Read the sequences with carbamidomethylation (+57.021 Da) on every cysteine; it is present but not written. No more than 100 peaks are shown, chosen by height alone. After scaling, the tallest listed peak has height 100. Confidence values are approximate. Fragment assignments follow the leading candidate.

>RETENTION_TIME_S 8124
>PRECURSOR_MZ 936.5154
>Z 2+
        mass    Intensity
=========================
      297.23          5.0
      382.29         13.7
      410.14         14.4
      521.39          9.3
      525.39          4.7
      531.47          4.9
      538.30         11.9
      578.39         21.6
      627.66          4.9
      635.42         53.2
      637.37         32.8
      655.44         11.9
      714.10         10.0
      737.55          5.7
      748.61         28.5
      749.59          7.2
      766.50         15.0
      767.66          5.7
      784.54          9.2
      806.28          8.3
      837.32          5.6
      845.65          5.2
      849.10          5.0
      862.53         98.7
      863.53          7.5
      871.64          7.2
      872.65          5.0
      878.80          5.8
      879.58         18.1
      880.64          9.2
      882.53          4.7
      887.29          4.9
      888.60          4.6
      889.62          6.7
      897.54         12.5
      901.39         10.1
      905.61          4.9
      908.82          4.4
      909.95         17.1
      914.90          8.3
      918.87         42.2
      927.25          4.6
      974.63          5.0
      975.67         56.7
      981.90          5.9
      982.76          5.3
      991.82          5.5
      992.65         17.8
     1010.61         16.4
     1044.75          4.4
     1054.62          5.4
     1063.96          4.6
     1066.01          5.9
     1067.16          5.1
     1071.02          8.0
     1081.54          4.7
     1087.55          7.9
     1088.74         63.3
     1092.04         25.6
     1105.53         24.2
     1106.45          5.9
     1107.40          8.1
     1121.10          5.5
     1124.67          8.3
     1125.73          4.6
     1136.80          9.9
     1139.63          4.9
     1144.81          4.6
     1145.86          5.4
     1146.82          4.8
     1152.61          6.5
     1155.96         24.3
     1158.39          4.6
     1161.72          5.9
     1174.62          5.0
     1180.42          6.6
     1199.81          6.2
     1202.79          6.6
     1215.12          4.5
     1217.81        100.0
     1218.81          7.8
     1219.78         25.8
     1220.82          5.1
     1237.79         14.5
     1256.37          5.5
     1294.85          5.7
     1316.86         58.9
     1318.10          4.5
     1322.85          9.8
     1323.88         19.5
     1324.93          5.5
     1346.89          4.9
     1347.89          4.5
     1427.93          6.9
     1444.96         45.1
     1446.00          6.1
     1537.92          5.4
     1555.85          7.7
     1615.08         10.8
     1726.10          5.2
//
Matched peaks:
y12: 1217.81
y9: 862.53
y11: 1088.74
y13: 1316.86
y10: 975.67
y7: 635.42
y14: 1444.96
b6-H2O: 637.37
y8: 748.61
b11-H2O: 1219.78
y6: 578.39
b8-H2O: 879.58
b9-H2O: 992.65
b9: 1010.61
b7-H2O: 766.50
b11: 1237.79
b8: 897.54
b6: 655.44
b5-H2O: 538.30
y16: 1615.08
y14-H2O++: 714.10
y5: 521.39
b8-H2O M+1: 880.64
b7: 784.54
b10: 1124.67
y12 M+1: 1218.81
b15: 1555.85
y9 M+1: 863.53
y8 M+1: 749.59
y14-NH3: 1427.93
y12-H2O: 1199.81
y14 M+1: 1446.00
b12: 1294.85
b7-H2O M+1: 767.66
b15-H2O: 1537.92
b3-H2O: 297.23
b10 M+1: 1125.73
Putative peptide: EQGIQVELLNLGGGFGIK
ID confidence: very high
Modified residues: none
Explained intensity: 63%

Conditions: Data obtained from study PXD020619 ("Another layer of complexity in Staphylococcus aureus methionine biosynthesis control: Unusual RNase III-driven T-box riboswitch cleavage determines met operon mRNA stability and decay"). The material is from Staphylococcus aureus subsp. aureus str. Newman. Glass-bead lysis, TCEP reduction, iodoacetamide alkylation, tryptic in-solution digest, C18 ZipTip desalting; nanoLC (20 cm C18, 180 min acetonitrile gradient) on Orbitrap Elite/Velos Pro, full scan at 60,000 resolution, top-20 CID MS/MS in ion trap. Sample conditions: strain: Newman; material: cells; medium: chemically defined medium without methionine; treatment: methionine addition after methionine deprivation; dose: 10 mM methionine; time: 240 min after methionine addition; method: Orbitrap Elite, label-free. The enzyme used for digestion was trypsin. Fragment ions were generated by CID. Fragment m/z values are accurate only to about 0.5.